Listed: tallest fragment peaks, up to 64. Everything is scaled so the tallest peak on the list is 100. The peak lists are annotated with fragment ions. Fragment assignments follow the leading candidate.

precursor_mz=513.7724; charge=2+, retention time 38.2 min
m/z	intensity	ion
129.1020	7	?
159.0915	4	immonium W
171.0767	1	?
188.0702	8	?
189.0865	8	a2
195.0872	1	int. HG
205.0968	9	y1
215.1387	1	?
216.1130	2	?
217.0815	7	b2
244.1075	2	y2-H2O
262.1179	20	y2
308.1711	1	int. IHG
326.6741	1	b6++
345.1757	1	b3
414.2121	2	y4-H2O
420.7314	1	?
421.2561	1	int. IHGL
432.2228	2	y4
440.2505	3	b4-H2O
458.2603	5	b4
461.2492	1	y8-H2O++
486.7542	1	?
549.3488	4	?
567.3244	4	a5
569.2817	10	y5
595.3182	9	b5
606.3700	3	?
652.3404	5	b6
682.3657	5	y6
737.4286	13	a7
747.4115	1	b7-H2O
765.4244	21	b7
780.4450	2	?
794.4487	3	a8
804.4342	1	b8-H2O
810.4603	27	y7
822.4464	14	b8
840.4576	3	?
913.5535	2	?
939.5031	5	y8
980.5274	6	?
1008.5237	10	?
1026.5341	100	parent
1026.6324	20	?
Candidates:
  SEKIHGLGW - confident
Modified residues: none | Theoretical neutral mass: 1025.5294 Da | Explained intensity: 80% | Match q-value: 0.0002 | Protein match: dTDP-D-glucose 4,6-dehydratase (TGDS, O95455) | Species: Homo sapiens

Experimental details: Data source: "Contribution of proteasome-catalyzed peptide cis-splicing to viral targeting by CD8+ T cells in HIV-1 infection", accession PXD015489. Species sampled: Homo sapiens. Sample conditions: strain: C8166; material: T cell line cells; treatment: HIV-1 IIIB infection; extract: HLA class I-bound peptides (W6/32 immunoprecipitation). The peptides were measured without protease digestion. Acquisition was done on Orbitrap Fusion Lumos.